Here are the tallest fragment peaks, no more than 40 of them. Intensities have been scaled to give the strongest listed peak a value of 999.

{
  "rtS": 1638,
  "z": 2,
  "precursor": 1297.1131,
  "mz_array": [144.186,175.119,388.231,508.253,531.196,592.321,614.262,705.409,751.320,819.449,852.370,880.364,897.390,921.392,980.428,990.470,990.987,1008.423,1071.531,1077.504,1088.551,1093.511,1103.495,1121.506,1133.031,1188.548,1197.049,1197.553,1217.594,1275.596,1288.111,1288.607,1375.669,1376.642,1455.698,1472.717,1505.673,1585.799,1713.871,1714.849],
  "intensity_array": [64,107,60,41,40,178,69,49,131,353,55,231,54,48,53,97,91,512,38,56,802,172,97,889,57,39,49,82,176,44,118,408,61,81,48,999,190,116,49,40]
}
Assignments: 175.12 y1; 388.23 y3; 592.32 y5; 705.41 y6; 819.45 y7; 1088.55 y10; 1217.59 y11; 1375.67 y13; 1472.72 y14; 1585.80 y15; 1713.87 y16; 1197.05 y21^2; 614.26 b5; 751.32 b6; 880.36 b7; 1008.42 b8; 1121.51 b9; 1376.64 b12; 1505.67 b13; 1103.50 b20^2; 1071.53 y10-NH3; 1455.70 y14-NH3; 1188.55 y21-NH3^2; 852.37 a7; 980.43 a8; 1093.51 a9; 1288.11 prec-H2O^2; 508.25 internal HEQL; 1197.55 y21^2+i
Peptide call: TVEM[Oxidation]HHEQLPSAEPGDNIGFNVR
Probability: 0.99
PTMs: oxidation on M4
Chemical formula: C110H169N33O38S
Theoretical neutral mass: 2592.2027 Da
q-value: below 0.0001
From protein: Elongation factor 1-alpha (tuf, Q6LXI1)
Protein's organism: Methanococcus maripaludis
Measured neutral mass: 2592.212 Da

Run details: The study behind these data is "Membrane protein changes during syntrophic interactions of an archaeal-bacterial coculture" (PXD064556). Organisms in this study: Nitratidesulfovibrio vulgaris str. Hildenborough and Methanococcus maripaludis S2. Conditions of this sample: treatment: monoculture; material: whole cells; medium: CCMA medium, anaerobic, 37 °C; time: stationary phase. The protease used was trypsin. Acquired on Orbitrap Exploris 480 with HCD.